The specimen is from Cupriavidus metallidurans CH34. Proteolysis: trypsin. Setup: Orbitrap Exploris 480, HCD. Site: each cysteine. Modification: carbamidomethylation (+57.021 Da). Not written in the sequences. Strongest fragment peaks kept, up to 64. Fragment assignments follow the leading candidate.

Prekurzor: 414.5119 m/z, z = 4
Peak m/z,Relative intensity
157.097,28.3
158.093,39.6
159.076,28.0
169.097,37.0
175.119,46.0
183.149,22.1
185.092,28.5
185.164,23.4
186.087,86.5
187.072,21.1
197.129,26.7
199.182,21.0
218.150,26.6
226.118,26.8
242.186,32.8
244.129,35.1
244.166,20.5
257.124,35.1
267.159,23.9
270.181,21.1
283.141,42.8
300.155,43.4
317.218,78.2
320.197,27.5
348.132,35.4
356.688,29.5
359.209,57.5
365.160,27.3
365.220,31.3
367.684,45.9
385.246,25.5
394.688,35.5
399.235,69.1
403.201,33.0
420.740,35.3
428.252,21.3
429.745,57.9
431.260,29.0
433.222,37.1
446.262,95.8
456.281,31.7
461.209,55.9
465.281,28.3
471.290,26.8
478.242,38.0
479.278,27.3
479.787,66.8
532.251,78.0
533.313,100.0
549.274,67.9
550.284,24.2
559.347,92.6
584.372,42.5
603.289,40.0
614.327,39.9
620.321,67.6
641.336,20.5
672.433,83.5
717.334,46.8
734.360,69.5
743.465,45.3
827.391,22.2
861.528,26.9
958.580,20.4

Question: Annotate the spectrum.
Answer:
y2 218.150
b2 242.186
y5++ 267.159
y9+++ 320.197
y3 365.220
y8++ 431.260
b4 456.281
y9++ 479.787
y5 533.313
b5 584.372
y8 861.528
y9 958.580

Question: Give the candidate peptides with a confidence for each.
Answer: IKVDKIPSLKPAFAK (confident, 99%)